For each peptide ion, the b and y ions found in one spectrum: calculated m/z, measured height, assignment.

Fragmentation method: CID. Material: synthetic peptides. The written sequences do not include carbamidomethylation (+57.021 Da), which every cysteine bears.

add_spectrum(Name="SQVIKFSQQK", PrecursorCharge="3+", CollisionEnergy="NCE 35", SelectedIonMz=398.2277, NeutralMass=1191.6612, Mz=[216.098,315.166,319.169,383.216,439.758,489.293,553.322,637.330], rel_int=[16,3,2,5,19,100,1,2], annotation=["b2","b3","y5++","y6++","y7++","y8++","y9++","y5"])

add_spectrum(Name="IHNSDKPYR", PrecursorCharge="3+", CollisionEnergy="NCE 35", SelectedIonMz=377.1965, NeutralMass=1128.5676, Mz=[175.119,218.121,226.616,251.150,282.169,338.182,339.682,348.177,365.193,383.198,435.235,440.220,452.225,478.235,508.749,563.330,567.252,695.347], rel_int=[3,15,2,27,18,6,91,4,27,2,48,55,2,1,100,3,18,3], annotation=["y1","y3++","b4++","b2","y4++","y2","y5++","b6++","b3","y6++","y3","y7++","b4","b8++","y8++","y4","b5","b6"])

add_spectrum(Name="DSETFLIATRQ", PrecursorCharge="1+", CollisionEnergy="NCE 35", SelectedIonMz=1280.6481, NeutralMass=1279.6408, Mz=[693.309,701.430,806.393,848.499,949.547,1078.589,1134.579,1165.621], rel_int=[3,1,2,2,21,2,17,100], annotation=["b6","y6","b7","y7","y8","y9","b10","y10"])

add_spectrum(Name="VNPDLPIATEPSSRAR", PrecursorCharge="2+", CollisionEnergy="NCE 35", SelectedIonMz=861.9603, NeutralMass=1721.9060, Mz=[487.754,592.823,649.365,673.374,755.405,802.417,812.426,820.456,903.464,974.501,1050.547,1184.638], rel_int=[1,7,100,11,12,1,2,2,2,1,1,4], annotation=["y9++","y11++","y12++","y6","y14++","y7","y15++","b8","y8","y9","b10","y11"])

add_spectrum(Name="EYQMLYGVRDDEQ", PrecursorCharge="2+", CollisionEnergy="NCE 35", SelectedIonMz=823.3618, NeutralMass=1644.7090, Mz=[276.119,391.146,491.217,506.173,547.759,552.212,570.779,628.292,662.274,665.296,677.309,685.806,750.327,758.840,761.342,818.364,828.360,885.381,981.427,984.450,1094.511,1140.551,1255.578,1353.610,1370.604,1499.647], rel_int=[2,2,2,3,1,11,1,2,100,23,7,45,44,7,15,10,4,7,71,48,26,20,8,2,16,21], annotation=["y2","y3","y8++","y4","y9++","b4","b9++","b10++","y5","b5","y11++","b11++","b12++","y12++","y6","y7","b6","b7","y8","b8","y9","b9","b10","y11","b11","b12"])

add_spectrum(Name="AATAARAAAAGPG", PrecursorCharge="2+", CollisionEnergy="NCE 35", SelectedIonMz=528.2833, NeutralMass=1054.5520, Mz=[173.092,230.114,301.151,372.188,378.212,386.203,406.722,413.730,442.241,443.225,457.246,490.767,492.765,514.262,542.305,613.342,670.363,684.379,741.400,755.416,812.437,826.453,883.474], rel_int=[29,29,46,42,1,2,2,2,4,6,9,8,4,6,5,4,6,62,5,100,3,66,36], annotation=["y2","y3","y4","y5","b9++","b5","y10++","b10++","b11++","y6","y11++","b12++","y12++","y7","b6","b7","y8","b8","y9","b9","y10","b10","b11"])

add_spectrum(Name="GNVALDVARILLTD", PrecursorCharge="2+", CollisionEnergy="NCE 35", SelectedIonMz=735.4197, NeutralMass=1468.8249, Mz=[235.092,271.140,342.177,348.177,448.751,455.261,461.261,505.293,561.835,570.288,574.345,618.377,669.357,706.909,730.446,801.483,896.495,900.551,1009.579,1015.578,1122.663,1128.662,1199.699,1235.747], rel_int=[10,1,1,29,2,3,6,9,33,2,8,69,93,1,4,9,14,3,24,7,100,3,3,35], annotation=["y2","b3","b4","y3","b9++","b5","y4","b10++","b11++","b6","y5","b12++","b7","y13++","y6","y7","b9","y8","b10","y9","b11","y10","y11","b12"])

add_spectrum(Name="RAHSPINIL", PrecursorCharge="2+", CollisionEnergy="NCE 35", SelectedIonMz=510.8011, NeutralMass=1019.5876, Mz=[228.146,245.186,365.204,388.712,445.254,452.236,569.366,656.398,662.373,776.416,793.457], rel_int=[3,3,4,59,100,5,4,3,8,9,2], annotation=["b2","y2","b3","b7++","b8++","b4","y5","y6","b6","b7","y7"])

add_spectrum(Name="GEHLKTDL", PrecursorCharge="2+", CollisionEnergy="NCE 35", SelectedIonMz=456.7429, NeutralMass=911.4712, Mz=[187.071,247.129,324.130,348.177,363.711,391.196,428.232,437.214,476.271,565.309,589.356,666.357,726.414,781.384], rel_int=[3,4,14,2,100,35,2,10,12,6,21,3,8,5], annotation=["b2","y2","b3","y3","y6++","b7++","y7++","b4","y4","b5","y5","b6","y6","b7"])

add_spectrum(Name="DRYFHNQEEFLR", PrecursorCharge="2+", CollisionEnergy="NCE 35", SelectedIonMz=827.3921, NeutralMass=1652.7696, Mz=[435.199,536.762,545.739,564.314,582.267,610.296,683.794,691.828,693.357,719.326,740.336,769.879,833.369,935.458,961.427,1072.517,1090.470,1219.585,1366.581,1382.649,1479.665], rel_int=[6,3,1,6,1,4,4,2,1,4,3,100,1,5,1,5,6,9,1,5,4], annotation=["b3","y8++","b8++","y4","b4","y9++","b10++","y10++","y5","b5","b11++","y11++","b6","y7","b7","y8","b8","y9","b10","y10","b11"])

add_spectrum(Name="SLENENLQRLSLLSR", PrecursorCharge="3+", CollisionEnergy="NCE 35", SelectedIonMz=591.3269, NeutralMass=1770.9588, Mz=[201.123,262.151,330.166,375.235,422.772,486.801,488.319,542.773,573.251,575.351,599.315,600.365,642.831,664.886,688.435,699.373,721.907,755.915,786.429], rel_int=[5,2,2,7,8,7,8,10,2,10,2,9,6,6,4,3,28,2,100], annotation=["b2","y2","b3","y3","y7++","y8++","y4","b9++","b5","y5","b10++","y10++","b11++","y11++","y6","b12++","y12++","b13++","y13++"])

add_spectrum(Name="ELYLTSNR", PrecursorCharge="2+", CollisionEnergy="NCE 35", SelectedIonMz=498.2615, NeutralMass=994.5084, Mz=[175.119,243.134,289.162,376.194,377.198,406.197,477.242,519.281,590.326,620.329,707.361,753.389], rel_int=[2,9,7,56,22,9,100,7,30,4,1,26], annotation=["y1","b2","y2","y3","y6++","b3","y4","b4","y5","b5","b6","y6"])